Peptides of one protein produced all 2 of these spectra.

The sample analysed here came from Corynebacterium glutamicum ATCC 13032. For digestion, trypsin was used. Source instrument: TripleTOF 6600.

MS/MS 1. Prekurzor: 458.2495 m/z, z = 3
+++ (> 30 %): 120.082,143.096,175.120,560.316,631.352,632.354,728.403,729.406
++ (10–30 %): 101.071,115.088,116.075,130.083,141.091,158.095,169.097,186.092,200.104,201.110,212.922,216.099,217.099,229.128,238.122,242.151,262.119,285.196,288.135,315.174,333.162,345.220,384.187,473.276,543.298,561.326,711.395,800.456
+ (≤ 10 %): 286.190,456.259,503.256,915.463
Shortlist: {"AAGLFNAPASQVAR": 0.99}
Assignments:
175.120,y(1)
345.220,y(3)
473.276,y(4)
560.316,y(5)
631.352,y(6)
728.403,y(7)
200.104,b(3)
158.095,y(1)-NH3
229.128,y(2)-NH3
456.259,y(4)-NH3
543.298,y(5)-NH3
115.088,a(2)
169.097,AP internal
216.099,SQ internal
242.151,AGL internal
262.119,FN internal
384.187,PASQ internal
101.071,imm(Q)
120.082,imm(F)

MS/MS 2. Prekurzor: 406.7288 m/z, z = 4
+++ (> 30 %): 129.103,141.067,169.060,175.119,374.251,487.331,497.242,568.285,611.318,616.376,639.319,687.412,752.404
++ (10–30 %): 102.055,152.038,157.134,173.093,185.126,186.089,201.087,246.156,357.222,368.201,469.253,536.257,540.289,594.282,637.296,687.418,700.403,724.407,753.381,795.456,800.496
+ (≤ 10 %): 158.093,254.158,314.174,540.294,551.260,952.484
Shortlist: {"ANPRNEAALAELKAR": 0.99}
Assignments:
175.119,y(1)
246.156,y(2)
374.251,y(3)
487.331,y(4)
616.376,y(5)
687.412,y(6)
800.496,y(7)
186.089,b(2)
469.253,b(9)++
357.222,y(3)-NH3
169.060,b(2)-NH3
536.257,b(5)-NH3
158.093,a(2)
157.134,AL-CO internal
173.093,EA-CO internal
185.126,AL internal
201.087,EA internal
368.201,NPR internal
568.285,PRNEA internal
639.319,PRNEAA internal
102.055,imm(E)

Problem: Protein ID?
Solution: Large ribosomal subunit protein uL10 (rplJ, Q8NT29).

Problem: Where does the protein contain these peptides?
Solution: ANPRNEAALAELKAR (2-16), AAGLFNAPASQVAR (147-160).

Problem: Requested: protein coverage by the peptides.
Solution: The sequence coverage is 29 of 171 residues, equal to 17%.